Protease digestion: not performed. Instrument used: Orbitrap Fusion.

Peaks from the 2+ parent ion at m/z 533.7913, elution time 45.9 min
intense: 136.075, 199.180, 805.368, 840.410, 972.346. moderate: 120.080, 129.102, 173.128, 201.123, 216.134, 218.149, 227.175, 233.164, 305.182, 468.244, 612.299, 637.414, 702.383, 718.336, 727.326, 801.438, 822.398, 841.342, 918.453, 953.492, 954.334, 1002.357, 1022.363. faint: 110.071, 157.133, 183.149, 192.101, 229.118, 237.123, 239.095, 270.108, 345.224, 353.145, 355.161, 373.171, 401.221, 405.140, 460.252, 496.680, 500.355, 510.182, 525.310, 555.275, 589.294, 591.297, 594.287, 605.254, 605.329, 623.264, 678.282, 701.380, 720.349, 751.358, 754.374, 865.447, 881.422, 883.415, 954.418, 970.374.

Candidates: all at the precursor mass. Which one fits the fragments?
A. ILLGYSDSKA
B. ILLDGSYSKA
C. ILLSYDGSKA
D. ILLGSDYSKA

B fits best.

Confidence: 0.99
Fragment matches:
218.15	y2
305.18	y3
468.24	y4
555.28	y5
612.30	y6
727.33	y7
840.41	y8
953.49	y9
227.18	b2
201.12	y2-NH3
594.29	y6-H2O
355.16	y7-H2O^2
822.40	y8-H2O
199.18	a2
373.17	int LDGS
136.08	imm. Y